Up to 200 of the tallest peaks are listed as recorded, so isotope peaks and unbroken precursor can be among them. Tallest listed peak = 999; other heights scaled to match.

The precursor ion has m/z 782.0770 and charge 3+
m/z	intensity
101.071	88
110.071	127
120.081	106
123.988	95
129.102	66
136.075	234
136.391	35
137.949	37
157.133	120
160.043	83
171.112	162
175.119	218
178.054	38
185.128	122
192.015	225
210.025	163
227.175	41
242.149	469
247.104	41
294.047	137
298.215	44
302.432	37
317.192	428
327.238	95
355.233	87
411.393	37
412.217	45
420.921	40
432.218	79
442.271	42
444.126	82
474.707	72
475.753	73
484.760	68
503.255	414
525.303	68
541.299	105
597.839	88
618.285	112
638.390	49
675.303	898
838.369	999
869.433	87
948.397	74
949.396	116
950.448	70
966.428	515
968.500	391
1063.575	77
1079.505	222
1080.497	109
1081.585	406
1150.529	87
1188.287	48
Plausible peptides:
1. LGAISDPNTVLLALQYGDADAAR [likely, 65%]
2. LGAVSEPNTVLLALQYGDADAAR [unlikely, 35%]
Fragment assignments (best match): 101.071 immonium Q, 136.075 immonium Y, 157.133 int AI-CO, 171.112 b2, 175.119 y1, 185.128 int AI, 227.175 int LL, 242.149 b3, 317.192 y3, 327.238 a4, 355.233 b4, 412.217 int PNTV, 432.218 y4, 474.707 y9-H2O 2+, 503.255 y5, 525.303 int PNTVL, 618.285 y6, 675.303 y7, 838.369 y8, 869.433 b9, 949.396 y9-NH3, 966.428 y9, 968.500 b10, 1063.575 b11-H2O, 1079.505 y10, 1081.585 b11

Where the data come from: Peptides were generated by digestion with trypsin. Spectra from Orbitrap Fusion. Multiply charged fragments may be listed at their singly charged m/z, since the data were charge-deconvoluted.